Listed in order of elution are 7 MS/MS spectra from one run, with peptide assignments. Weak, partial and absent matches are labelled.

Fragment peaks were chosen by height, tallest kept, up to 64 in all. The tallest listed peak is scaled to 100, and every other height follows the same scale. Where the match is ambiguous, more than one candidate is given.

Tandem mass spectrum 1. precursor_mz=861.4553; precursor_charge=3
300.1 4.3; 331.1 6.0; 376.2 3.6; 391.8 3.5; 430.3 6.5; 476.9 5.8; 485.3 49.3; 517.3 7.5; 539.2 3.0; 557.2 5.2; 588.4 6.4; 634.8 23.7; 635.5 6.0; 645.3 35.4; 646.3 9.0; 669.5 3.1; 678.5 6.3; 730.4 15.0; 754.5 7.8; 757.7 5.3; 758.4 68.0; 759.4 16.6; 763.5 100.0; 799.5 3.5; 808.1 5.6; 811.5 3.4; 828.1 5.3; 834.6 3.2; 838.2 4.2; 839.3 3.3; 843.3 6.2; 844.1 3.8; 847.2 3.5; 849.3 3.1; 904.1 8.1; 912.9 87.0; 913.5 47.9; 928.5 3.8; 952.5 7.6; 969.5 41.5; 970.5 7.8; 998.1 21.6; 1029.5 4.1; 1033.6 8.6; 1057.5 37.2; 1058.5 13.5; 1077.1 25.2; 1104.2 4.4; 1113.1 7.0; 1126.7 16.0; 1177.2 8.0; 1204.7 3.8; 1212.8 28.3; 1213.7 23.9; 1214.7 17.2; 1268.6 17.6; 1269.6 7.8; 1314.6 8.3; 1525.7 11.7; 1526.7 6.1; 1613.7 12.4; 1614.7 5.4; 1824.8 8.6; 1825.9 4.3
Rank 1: (+229.16)-TVSAGIP(+15.99)GEP(+15.99)GSP(+15.99)GEP(+15.99)GPP(+15.99)GRK(+229.16)
ID confidence: 0.65
Could also be: (+229.16)-TVSAGIP(+15.99)GEP(+15.99)GSP(+15.99)GEP(+15.99)GP(+15.99)PGRK(+229.16), 0.10
Precursor neutral mass: 2581.344 Da
Fragment ions (first sequence): b1 at 331.1, y1 at 376.2, b2 at 430.3, y7++ at 485.3, b3 at 517.3, b4 at 588.4, y10++ at 634.8, b5 at 645.3, b5 iso1 at 646.3, y11++ at 678.5, a6 at 730.4, y13-H2O++ at 754.5, b6 at 758.4, b6 iso1 at 759.4, y13++ at 763.5, y5 at 799.5, y14++ at 828.1, y16-H2O++ at 904.1, y16++ at 912.9, b8 at 928.5, y7-NH3 at 952.5, y7 at 969.5, y7 iso1 at 970.5, y18++ at 998.1, a9 at 1029.5, y19++ at 1033.6, b9 at 1057.5, b9 iso1 at 1058.5, y20++ at 1077.1, b21++ at 1104.2, y21++ at 1126.7, y10 at 1268.6, y10 iso1 at 1269.6, b12 at 1314.6, y13 at 1525.7, y13 iso1 at 1526.7, b15 at 1613.7, b15 iso1 at 1614.7, y16 at 1824.8, y16 iso1 at 1825.9

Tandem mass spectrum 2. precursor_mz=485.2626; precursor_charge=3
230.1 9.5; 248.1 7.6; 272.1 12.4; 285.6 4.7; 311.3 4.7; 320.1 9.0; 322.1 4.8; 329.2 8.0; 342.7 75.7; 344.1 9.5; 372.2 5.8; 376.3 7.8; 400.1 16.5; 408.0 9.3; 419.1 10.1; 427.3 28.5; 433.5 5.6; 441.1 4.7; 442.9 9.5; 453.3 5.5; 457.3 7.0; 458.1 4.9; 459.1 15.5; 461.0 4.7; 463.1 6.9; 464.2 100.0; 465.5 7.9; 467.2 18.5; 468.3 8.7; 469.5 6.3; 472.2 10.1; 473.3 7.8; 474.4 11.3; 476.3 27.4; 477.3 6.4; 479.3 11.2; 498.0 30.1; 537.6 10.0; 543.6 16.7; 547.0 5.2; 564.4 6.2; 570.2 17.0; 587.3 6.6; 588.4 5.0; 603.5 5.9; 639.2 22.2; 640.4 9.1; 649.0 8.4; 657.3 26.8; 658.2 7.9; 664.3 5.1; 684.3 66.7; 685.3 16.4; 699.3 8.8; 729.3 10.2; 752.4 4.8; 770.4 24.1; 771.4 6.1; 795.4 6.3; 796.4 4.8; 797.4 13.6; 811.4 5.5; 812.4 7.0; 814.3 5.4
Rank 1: (+229.16)-NPESLPQHFR
ID confidence: 0.99
Modifications: a TMT 6/10/11-plex tag on the N-terminus
Matched intensity: 44%
Precursor neutral mass: 1452.766 Da
Fragment ions: y3++ at 230.1, y2 at 322.1, y5++ at 342.7, b1 at 344.1, y7++ at 442.9, y3 at 459.1, precursor-H2O+++ at 479.3, b7++ at 498.0, b3 at 570.2, y4 at 587.3, b4-H2O at 639.2, b4 at 657.3, b4 iso1 at 658.2, y5 at 684.3, y5 iso1 at 685.3, b5-H2O at 752.4, b5 at 770.4, b5 iso1 at 771.4, y6 at 797.4

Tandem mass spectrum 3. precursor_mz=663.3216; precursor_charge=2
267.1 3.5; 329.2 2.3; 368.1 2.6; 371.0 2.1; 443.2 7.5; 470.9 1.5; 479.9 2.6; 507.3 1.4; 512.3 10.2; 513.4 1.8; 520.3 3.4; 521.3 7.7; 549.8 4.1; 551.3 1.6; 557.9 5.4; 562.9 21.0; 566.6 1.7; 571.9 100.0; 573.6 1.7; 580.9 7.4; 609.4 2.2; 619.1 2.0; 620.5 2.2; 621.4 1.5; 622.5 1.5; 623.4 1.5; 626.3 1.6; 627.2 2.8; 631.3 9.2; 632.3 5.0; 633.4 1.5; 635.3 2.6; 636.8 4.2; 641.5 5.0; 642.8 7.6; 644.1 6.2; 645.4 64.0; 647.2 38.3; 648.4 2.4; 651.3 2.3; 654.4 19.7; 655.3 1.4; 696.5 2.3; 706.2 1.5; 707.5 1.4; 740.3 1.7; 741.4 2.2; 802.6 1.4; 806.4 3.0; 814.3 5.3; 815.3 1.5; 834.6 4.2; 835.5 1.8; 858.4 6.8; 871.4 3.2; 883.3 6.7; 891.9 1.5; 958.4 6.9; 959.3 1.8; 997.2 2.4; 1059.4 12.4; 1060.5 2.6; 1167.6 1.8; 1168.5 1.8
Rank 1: (+229.16)-VNPNC(+57.02)GSTTF
ID confidence: 0.90
Modifications: a TMT 6/10/11-plex tag on the N-terminus and carbamidomethylation on C5
Matched intensity: 15%
Precursor neutral mass: 1324.629 Da
Fragment ions: y2 at 267.1, b1 at 329.2, y3 at 368.1, b2 at 443.2, a3 at 512.3, b5 at 814.3, b5 iso1 at 815.3, b6 at 871.4, y8 at 883.3, b7 at 958.4, b7 iso1 at 959.3, b8 at 1059.4, b8 iso1 at 1060.5

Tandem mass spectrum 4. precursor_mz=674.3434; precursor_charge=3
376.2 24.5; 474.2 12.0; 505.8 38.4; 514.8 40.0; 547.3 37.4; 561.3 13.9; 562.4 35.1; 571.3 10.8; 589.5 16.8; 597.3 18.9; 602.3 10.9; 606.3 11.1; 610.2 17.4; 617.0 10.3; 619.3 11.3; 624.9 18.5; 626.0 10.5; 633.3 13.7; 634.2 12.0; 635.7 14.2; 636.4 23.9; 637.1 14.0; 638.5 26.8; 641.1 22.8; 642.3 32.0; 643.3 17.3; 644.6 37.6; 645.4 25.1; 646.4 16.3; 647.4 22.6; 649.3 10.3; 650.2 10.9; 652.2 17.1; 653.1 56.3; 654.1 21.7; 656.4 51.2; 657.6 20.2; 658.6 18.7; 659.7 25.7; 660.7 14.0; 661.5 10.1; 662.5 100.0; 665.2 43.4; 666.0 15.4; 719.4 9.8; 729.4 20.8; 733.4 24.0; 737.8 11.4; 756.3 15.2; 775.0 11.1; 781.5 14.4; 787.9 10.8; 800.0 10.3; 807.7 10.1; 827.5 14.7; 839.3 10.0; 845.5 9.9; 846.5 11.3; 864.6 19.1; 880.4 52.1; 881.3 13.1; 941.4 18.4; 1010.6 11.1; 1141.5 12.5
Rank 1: (+229.16)-VSPQDANSLM(+15.99)AN(+0.98)GTLTR
ID confidence: 0.98
Modifications: a TMT 6/10/11-plex tag on the N-terminus, oxidation on M10 and deamidation on N12
Matched intensity: 35%
Precursor neutral mass: 2020.008 Da
Fragment ions: b8-H2O++ at 505.8, b8++ at 514.8, y5 at 547.3, b9-H2O++ at 562.4, b9++ at 571.3, y12++ at 633.3, b10++ at 644.6, y6 at 662.5, y7 at 733.4, b12++ at 737.8, b5 at 756.3, b6 at 827.5, b15-H2O++ at 864.6, y8 at 880.4, y8 iso1 at 881.3, b9 at 1141.5

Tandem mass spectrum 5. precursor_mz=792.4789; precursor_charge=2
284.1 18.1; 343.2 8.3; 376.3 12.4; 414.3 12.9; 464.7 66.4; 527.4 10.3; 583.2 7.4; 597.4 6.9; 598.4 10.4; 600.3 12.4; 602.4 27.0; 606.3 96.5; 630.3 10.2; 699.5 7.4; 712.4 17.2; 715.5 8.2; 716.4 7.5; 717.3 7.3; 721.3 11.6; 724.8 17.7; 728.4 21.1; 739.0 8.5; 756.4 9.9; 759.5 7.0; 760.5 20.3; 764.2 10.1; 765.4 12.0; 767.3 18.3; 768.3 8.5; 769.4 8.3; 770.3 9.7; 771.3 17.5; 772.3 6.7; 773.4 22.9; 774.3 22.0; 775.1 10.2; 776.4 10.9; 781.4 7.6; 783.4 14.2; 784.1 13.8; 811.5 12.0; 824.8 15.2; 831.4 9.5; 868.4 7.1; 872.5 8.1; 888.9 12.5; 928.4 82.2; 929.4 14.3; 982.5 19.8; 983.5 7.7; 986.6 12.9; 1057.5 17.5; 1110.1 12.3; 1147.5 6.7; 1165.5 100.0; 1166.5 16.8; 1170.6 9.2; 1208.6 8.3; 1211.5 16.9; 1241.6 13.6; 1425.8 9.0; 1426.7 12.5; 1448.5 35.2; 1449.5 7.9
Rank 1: (+229.16)-IALANVGNPEK(+229.16)
ID confidence: 0.99
Modifications: a TMT 6/10/11-plex tag on the N-terminus and a TMT 6/10/11-plex tag on K11
Matched intensity: 24%
Precursor neutral mass: 1582.943 Da
Fragment ions: b1 at 343.2, y1 at 376.3, b2 at 414.3, b3 at 527.4, b4 at 598.4, y3 at 602.4, b5 at 712.4, y4 at 716.4, y5-NH3 at 756.4, y5 at 773.4, precursor-H2O++ at 783.4, b6 at 811.5, b7 at 868.4, y6 at 872.5, b8 at 982.5, b8 iso1 at 983.5, y7 at 986.6, y8 at 1057.5, y9 at 1170.6, b10 at 1208.6, y10 at 1241.6

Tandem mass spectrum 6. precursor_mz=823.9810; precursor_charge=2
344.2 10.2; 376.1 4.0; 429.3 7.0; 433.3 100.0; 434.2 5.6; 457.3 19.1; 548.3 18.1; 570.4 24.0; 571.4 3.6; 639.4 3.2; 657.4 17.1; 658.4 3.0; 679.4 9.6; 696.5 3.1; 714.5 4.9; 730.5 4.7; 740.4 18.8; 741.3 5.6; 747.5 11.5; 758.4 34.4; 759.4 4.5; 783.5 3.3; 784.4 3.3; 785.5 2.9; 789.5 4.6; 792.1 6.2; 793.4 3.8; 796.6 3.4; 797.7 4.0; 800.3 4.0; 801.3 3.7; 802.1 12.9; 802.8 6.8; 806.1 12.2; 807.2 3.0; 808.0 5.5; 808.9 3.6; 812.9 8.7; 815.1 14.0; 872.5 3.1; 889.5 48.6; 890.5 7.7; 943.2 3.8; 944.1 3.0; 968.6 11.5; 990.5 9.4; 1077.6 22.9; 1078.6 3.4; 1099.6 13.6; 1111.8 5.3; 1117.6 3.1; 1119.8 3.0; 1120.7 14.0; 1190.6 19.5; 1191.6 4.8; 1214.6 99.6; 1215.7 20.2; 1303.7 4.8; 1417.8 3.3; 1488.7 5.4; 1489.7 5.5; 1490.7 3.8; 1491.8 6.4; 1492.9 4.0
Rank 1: (+229.16)-NILSTPIMN(+0.98)GK(+229.16)
ID confidence: 0.99
Modifications: a TMT 6/10/11-plex tag on the N-terminus, deamidation on N9 and a TMT 6/10/11-plex tag on K11
Matched intensity: 76%
Precursor neutral mass: 1645.947 Da
Fragment ions: b1 at 344.2, y1 at 376.1, a2 at 429.3, y2 at 433.3, y2 iso1 at 434.2, b2 at 457.3, y3 at 548.3, b3 at 570.4, b3 iso1 at 571.4, b4-H2O at 639.4, b4 at 657.4, b4 iso1 at 658.4, y4 at 679.4, a5 at 730.5, b5-H2O at 740.4, b5 at 758.4, b5 iso1 at 759.4, precursor-H2O++ at 815.1, y6-NH3 at 872.5, y6 at 889.5, y6 iso1 at 890.5, b7 at 968.6, y7 at 990.5, y8 at 1077.6, y8 iso1 at 1078.6, b8 at 1099.6, y9 at 1190.6, y9 iso1 at 1191.6, b9 at 1214.6, b9 iso1 at 1215.7, y10 at 1303.7

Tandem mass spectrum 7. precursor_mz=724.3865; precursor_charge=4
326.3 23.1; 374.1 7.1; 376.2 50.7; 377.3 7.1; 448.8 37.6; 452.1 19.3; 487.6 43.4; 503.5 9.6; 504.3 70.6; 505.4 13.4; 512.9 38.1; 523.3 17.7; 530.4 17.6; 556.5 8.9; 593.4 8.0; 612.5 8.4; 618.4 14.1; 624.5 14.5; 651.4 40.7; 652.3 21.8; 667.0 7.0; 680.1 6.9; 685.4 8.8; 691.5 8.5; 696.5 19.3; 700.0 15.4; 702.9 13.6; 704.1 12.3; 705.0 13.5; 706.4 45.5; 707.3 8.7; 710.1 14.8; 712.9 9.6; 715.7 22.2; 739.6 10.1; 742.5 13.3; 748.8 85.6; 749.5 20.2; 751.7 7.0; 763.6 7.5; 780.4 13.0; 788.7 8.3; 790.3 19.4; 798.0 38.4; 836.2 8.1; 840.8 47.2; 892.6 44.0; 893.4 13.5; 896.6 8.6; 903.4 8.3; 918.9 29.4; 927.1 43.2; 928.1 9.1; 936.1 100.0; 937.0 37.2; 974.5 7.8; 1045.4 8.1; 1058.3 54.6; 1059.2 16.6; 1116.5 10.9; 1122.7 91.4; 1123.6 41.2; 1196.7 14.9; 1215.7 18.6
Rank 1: (+229.16)-LHEATDYPW(+3.99)RPALSPFEFQK(+229.16)
ID confidence: 0.80
Precursor neutral mass: 2893.517 Da
Fragment ions: y3++ at 326.3, y1 at 376.2, y1 iso1 at 377.3, b6++ at 448.8, y2 at 504.3, y2 iso1 at 505.4, y6++ at 512.9, b7++ at 530.4, y7++ at 556.5, b14+++ at 624.5, y3 at 651.4, y3 iso1 at 652.3, y14+++ at 667.0, b4 at 680.1, b17+++ at 748.8, b10++ at 751.7, y4 at 780.4, b18+++ at 798.0, b12++ at 836.2, b19+++ at 840.8, b13++ at 892.6, b6 at 896.6, y13++ at 918.9, b14-H2O++ or y5 at 927.1, b14++ at 936.1, b16++ at 1058.3, b17++ at 1122.7

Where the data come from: The sample was sourced from Mus musculus. The study tests whether alternative complement pathway factor B (Cfb) is needed for sub-RPE deposit formation in Efemp1 R345W knock-in mice, a model with features of age-related macular degeneration. Eye proteomes from aged mice of different genotypes were compared by TMT11 multiplexed quantitative proteomics. All runs are fractions of one pooled labelled sample. Whole eyes minus lens; reduction, alkylation, ethanol-chloroform precipitation, trypsin digestion, TMT11 labelling, pooled, high-pH reversed-phase fractionation into 12 fractions, SPS-MS3 on Orbitrap Fusion Lumos. Protein cleavage by trypsin. Instrument: Orbitrap Fusion Lumos; fragmentation: CID. Fragment tolerance: 0.5 m/z.